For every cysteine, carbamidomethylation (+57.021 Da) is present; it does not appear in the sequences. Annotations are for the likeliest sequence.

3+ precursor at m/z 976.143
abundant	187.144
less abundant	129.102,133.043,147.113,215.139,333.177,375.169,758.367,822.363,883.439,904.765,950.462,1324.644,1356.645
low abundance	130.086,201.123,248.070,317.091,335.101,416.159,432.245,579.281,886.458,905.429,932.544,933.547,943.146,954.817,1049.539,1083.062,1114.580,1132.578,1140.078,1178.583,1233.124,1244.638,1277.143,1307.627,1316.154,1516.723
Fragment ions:
y1 +K	147.11
y3 +GE	333.18
y4 +V	432.25
y5 +M[Oxidation]	579.28
y7 +NE	822.36
y8 +K	950.46
y9 +V	1049.54
y10 +E	1178.58
y11 +E	1307.63
y19^2	1140.08
y21^2 +SV	1233.12
y23^2 +CS	1356.65
y23^3	904.77
b2 +TI	215.14
b3 +C	375.17
y1-H2O	129.10
y1-NH3	130.09
y7-CH4SO	758.37
y8-CH4SO	886.46
y10-CH4SO	1114.58
y13-CH4SO	1516.72
y23-CH4SO^2	1324.64
a2	187.14
precursor-CH4SO^3	954.82
int CS	248.07
int CSS-H2O	317.09
int CSS	335.10
imm C(cam)	133.04
Candidates, best first:
- TICSSVDKLDKVSWEEVKNEM[Oxidation]VGEK	near certain
Molecular formula: C124H204N32O45S2; Monoisotopic mass: 2925.4100 Da; Bonds covered: 13 of 24; Protein: Histidine--tRNA ligase, cytoplasmic (HARS1, P12081); Protein's organism: Homo sapiens; Precursor neutral mass: 2925.407 Da

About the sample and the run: The sample was sourced from Homo sapiens. Protease: trypsin. Fragmentation was done with HCD.